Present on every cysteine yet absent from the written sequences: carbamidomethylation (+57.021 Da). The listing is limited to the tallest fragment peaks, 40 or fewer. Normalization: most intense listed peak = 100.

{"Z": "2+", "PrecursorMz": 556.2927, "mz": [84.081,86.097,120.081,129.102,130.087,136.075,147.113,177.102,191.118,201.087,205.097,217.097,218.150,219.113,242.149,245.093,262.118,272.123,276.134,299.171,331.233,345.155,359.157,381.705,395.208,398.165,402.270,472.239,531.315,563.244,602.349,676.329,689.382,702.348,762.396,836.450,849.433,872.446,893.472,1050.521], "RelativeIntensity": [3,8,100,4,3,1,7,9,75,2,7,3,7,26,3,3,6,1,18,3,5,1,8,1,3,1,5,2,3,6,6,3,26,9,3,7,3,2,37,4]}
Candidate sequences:
1) AFGFSAEAIAK [very strong, 99%]
Formula: C52H78N12O15
Monoisotopic mass: 1110.5710 Da
Cleavages seen: 9 of 10
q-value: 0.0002
Protein: Calponin-homology (CH) domain-containing protein (NEMVEDRAFT_v1g200103, A7RPE4)
Protein positions: 6-16
Observed mass: 1110.571 Da
Peaks accounted for:
120.081 immonium F
191.118 a2
893.472 y9
219.113 b2
689.382 y7
276.134 b3
177.102 FG-CO internal
86.097 immonium L/I
359.157 SAEA internal
218.150 y2
836.450 y8
147.113 y1
205.097 FG internal
602.349 y6
331.233 y3
402.270 y4
129.102 y1-H2O
531.315 y5
84.081 immonium K-NH3
130.087 y1-NH3
201.087 AE internal
272.123 AEA internal

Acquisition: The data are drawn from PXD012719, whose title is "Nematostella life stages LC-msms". The sample comes from Nematostella vectensis. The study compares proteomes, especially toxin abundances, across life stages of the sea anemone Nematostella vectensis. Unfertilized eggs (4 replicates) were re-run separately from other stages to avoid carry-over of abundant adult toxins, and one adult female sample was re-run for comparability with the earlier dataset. Digestion of the proteins employed trypsin. Source instrument: Q Exactive. Fragment m/z values are singly charged equivalents where a charge could be assigned, and as recorded otherwise.